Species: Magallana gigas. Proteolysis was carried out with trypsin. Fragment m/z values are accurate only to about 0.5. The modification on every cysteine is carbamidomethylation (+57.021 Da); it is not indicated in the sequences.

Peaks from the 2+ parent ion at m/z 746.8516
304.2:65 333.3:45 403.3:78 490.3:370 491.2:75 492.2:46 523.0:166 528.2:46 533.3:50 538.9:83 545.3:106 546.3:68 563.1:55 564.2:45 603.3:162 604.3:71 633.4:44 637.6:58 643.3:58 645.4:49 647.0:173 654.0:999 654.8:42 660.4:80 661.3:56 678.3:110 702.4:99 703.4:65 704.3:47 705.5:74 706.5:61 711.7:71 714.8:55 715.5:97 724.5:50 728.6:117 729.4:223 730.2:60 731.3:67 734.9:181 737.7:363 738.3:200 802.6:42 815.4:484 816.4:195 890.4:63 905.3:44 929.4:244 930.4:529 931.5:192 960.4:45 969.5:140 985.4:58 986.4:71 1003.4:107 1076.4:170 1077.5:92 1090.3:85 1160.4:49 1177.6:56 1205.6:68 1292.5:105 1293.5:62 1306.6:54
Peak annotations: y2+ at 304.2; y3+ at 403.3; y4+ at 490.3; y5+ at 603.3; y7+ at 815.4; y8+ at 929.4; y9+ at 1076.4; y9++ at 538.9; y10+ at 1205.6; y11+ at 1306.6; y11++ at 654.0; b5+ at 564.2; b6+ at 678.3; b8+ at 890.4; b9+ at 1003.4; b6-H2O+ at 660.4; b9-H2O+ at 985.4; b9-NH3+ at 986.4; prec-H2O++ at 737.7; y4+ isotope at 491.2; y5+ isotope at 604.3; y7+ isotope at 816.4; y9+ isotope at 1077.5
Top candidate: SVTEM(ox)NPDLSVER
Confidence: 99%
Lower-ranked matches: none in contention
PTMs: oxidation on M5
Elemental formula: C60H101N17O25S
Monoisotopic mass: 1491.6875 Da
Share of listed intensity explained: 51%
Bond coverage: 9 of 12
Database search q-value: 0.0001
Precursor neutral mass: 1491.689 Da
Order taken from the database: S1-V2, P7-D8, E12-R13